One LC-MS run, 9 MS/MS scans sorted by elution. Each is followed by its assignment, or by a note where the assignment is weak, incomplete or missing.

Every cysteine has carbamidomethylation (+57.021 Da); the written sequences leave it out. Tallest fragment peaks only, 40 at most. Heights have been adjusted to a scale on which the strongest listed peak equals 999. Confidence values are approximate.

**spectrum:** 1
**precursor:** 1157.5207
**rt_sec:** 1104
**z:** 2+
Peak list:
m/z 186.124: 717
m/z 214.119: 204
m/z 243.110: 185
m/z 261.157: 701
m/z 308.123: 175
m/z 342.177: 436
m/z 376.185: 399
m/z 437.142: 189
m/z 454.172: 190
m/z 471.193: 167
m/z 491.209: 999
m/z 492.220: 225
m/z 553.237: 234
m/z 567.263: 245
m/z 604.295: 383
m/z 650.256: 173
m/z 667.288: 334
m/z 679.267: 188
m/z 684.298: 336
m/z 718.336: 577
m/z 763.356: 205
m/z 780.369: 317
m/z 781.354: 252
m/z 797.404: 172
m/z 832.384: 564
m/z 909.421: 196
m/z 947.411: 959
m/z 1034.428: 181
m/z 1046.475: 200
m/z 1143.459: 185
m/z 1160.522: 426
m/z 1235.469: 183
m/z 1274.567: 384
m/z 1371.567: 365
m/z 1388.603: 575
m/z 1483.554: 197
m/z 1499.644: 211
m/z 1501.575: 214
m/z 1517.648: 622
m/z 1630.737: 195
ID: NVQNNNIENNNVDNNIDDNK
Estimated probability: 99%
Modified residues: none | Explained intensity: 79% | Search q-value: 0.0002 | Residues the ladder does not order: N1-V2, N19-K20
Marked peaks: y4 491.209, y8 947.411, a2 186.124, y2 261.157, y13 1517.648, y6 718.336, y12 1388.603, y7 832.384, b3 342.177, y10 1160.522, y3 376.185, y11 1274.567, y5 604.295, y12-NH3 1371.567, b6 684.298, b6-NH3 667.288, b7-NH3 780.369, b5-NH3 553.237, y13-H2O 1499.644, b2 214.119, y9 1046.475, b8-NH3 909.421, y14 1630.737, int. QN 243.110, b7 797.404, int. QNNN 471.193

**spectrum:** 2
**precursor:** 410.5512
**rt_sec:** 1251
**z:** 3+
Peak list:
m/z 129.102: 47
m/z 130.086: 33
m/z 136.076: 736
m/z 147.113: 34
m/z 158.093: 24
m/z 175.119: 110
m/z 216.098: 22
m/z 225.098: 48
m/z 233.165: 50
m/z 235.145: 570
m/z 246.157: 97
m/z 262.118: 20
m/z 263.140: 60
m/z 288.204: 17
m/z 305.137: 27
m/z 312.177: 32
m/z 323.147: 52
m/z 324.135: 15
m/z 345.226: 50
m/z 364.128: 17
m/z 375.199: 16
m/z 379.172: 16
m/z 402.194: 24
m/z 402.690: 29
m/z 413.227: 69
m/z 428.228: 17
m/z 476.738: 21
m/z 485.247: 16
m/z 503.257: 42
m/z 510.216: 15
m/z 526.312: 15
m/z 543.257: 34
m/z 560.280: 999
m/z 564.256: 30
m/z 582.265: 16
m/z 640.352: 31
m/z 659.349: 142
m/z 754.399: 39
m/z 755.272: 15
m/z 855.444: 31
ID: IFNTNNLTHR
Estimated probability: 90%
Modified residues: none | Explained intensity: 13% | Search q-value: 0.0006 | Residues the ladder does not order: I1-F2
Marked peaks: y1 175.119, y3 413.227, a2 233.165, y6 754.399, y2 312.177, y7 855.444, y5 640.352, y1-NH3 158.093, y8-NH3²⁺ 476.738, y7²⁺ 428.228, b3 375.199, y8²⁺ 485.247, y4 526.312

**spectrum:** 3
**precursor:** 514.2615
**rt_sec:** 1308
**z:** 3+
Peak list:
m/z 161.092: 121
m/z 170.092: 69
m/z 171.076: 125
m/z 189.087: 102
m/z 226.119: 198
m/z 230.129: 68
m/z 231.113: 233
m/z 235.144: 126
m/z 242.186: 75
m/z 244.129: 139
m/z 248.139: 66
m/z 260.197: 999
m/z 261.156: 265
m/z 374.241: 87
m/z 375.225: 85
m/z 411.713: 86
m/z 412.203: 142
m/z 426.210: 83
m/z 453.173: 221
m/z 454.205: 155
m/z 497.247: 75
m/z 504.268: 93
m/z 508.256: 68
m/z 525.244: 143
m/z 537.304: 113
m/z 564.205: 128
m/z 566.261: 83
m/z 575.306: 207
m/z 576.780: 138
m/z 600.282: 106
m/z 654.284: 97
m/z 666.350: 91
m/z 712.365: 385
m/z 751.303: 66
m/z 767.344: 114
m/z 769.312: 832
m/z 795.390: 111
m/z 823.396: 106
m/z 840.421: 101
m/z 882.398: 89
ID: QFLNDKEEYINK
Estimated probability: 99%
Modified residues: none | Explained intensity: 18% | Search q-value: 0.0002 | Residues the ladder does not order: Q1-L3, N4-K6, N11-K12
Marked peaks: y2 261.156, y2-NH3 244.129, y9²⁺ 576.780, y4 537.304, y6 795.390, b5-H2O 600.282, y5 666.350, y3 374.241, precursor-H2O³⁺ 508.256, a2 248.139

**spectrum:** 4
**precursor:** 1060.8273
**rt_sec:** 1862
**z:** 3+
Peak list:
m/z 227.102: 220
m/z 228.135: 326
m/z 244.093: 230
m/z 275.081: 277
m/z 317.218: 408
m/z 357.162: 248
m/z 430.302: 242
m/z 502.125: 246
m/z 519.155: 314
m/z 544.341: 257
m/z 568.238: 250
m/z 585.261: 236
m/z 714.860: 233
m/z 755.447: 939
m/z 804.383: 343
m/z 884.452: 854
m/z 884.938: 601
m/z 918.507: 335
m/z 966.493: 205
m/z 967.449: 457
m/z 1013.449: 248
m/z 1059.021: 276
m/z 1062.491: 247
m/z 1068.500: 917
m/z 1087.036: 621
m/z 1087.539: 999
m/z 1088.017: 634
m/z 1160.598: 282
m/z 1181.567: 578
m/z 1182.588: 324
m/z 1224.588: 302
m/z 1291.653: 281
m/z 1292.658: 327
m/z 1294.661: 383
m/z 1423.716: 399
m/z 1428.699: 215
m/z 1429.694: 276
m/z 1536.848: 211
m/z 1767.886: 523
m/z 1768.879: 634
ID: ITCNEDFQGGGAYPEIHMNQYPNNIGLK
Estimated probability: 90%
Modified residues: only the fixed ones | Explained intensity: 52% | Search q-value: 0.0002 | Residues the ladder does not order: I1-D6, F7-Q8, G9-Y13, P14-I16, N19-Q20, P22-N23, G26-K28
Marked peaks: y20²⁺ isotope 1087.539, y7 755.447, y15²⁺ 884.452, y15 isotope 1768.879, y20²⁺ 1087.036, y15 1767.886, y3 317.218, y8 918.507, y11 isotope 1292.658, int. CNED 519.155, y22²⁺ 1224.588, y10 1160.598, y11 1291.653, y12 isotope 1429.694, y5 544.341, b3-H2O 357.162, y4 430.302, y12²⁺ 714.860, y12 1428.699

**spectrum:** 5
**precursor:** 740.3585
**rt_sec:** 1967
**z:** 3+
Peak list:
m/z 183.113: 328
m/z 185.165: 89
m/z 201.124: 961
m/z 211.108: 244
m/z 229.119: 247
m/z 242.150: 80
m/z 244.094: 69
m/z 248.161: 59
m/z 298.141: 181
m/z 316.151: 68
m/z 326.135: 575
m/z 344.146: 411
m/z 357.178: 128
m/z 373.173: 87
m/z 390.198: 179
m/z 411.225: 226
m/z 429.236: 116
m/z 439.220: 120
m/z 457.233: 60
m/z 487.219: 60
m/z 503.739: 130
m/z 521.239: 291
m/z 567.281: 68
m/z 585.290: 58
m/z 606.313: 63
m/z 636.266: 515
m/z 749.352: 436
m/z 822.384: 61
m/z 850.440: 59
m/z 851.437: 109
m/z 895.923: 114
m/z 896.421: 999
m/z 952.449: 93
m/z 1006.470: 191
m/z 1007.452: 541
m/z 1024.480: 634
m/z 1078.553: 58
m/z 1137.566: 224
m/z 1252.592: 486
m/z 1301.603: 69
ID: DSILFDNINEKEYFNETK
Estimated probability: 80%
Next best: DISLFDNINEKEYFNETK (5%)
The peaks leave doubt about the order of one residue pair.
Marked peaks (best match): b4-H2O 411.225, b3-H2O 298.141, b4 429.236, y14²⁺ 895.923, y15²⁺ 952.449, y10 1301.603, b3 316.151, y13²⁺ 822.384, y2 248.161
Likely interfering peptide: EVDIQFIDMNEK/2 at m/z 740.86, with b2 229.119, b3 344.146, y3 390.198, b4 457.233, y4 521.239, b5 585.290, y5 636.266, y6 749.352, y7 896.421, y8 1024.480, y9 1137.566, y10 1252.592

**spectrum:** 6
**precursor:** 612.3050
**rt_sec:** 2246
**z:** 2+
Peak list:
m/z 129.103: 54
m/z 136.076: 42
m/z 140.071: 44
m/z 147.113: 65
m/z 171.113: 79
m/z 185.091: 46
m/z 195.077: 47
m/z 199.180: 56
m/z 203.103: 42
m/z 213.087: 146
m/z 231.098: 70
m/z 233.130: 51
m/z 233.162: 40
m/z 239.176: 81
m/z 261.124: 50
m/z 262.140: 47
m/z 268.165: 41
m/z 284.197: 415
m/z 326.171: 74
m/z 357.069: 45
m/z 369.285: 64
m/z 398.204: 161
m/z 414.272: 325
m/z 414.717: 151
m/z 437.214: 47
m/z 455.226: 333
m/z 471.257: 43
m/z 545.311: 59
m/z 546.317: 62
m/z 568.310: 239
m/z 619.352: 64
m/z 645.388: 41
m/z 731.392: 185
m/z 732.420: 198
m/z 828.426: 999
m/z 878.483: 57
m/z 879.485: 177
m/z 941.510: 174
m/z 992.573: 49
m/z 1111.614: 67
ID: DDNFILMLDK
Estimated probability: 90%
Modified residues: none | Explained intensity: 12% | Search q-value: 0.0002 | Residues the ladder does not order: D1-N3, L6-L8
Marked peaks: y6 732.420, y7 879.485, y1 147.113, y5 619.352, y1-H2O 129.103, y2 262.140

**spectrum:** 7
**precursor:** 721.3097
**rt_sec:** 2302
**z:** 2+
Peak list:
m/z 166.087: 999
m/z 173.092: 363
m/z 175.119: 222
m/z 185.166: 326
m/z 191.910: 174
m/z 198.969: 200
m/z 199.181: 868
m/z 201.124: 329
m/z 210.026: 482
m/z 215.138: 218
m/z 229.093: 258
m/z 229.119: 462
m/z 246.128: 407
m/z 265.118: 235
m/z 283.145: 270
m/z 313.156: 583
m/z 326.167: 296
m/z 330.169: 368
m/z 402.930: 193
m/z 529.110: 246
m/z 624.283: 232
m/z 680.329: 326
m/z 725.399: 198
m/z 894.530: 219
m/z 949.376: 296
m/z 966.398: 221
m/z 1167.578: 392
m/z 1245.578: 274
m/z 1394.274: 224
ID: IDTYMNNNYFF
Estimated probability: 99%
Modified residues: none | Explained intensity: 30% | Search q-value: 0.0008 | Residues the ladder does not order: I1-D2, Y4-N8
Marked peaks: y1 166.087, y2 313.156, b2 229.119, b3 330.169, a2 201.124, b8 966.398

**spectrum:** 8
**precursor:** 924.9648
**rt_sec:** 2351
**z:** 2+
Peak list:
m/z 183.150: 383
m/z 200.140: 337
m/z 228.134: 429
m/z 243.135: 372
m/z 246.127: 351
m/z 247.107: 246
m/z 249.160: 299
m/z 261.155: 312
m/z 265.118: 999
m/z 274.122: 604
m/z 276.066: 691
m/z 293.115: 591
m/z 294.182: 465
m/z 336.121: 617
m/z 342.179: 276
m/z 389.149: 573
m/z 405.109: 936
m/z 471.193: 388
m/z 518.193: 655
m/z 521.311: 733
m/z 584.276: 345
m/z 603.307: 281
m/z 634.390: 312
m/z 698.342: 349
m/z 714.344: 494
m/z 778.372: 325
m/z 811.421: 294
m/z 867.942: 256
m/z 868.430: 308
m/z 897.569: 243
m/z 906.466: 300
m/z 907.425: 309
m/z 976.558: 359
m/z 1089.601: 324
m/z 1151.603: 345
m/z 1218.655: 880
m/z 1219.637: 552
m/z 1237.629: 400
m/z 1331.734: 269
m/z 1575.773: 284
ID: ICDEIENNNIINLFK
Estimated probability: 99%
Modified residues: only the fixed ones | Explained intensity: 40% | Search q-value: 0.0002 | Residues the ladder does not order: N7-I10, N12-L13, F14-K15
Marked peaks: int. CDE 405.109, y10 1218.655, y4 521.311, b4 518.193, b2 274.122, b3 389.149, y2 294.182, a2 246.127, y9 1089.601, y5 634.390, y14²⁺ 868.430, y13 1575.773, int. NNI 342.179, y11 1331.734

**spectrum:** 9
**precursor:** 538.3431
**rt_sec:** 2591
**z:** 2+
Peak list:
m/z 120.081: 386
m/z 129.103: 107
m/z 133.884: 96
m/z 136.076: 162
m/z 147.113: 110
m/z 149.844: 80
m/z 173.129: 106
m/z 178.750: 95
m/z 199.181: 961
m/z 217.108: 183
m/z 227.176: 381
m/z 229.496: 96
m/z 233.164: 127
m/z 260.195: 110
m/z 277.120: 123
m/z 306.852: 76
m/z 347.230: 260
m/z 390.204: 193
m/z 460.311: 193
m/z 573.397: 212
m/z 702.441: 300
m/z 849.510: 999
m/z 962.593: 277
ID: ILFELLSLK
Estimated probability: 99%
Modified residues: none | Explained intensity: 82% | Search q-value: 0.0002 | Residues the ladder does not order: none
Marked peaks: y7 849.510, a2 199.181, Imm-F 120.081, b2 227.176, y6 702.441, y8 962.593, y3 347.230, y5 573.397, int. LFE 390.204, y4 460.311, int. FE 277.120, y1 147.113, y2 260.195, y1-H2O 129.103

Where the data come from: Conditions of this sample: organism: Plasmodium falciparum; strain: NF54; extract: streptavidin pull-down of biotinylated proteins; method: nanoLC-MS/MS Orbitrap Exploris 480 DDA positive mode. The proteins had been digested by trypsin. For these spectra the fragmentation method was HCD.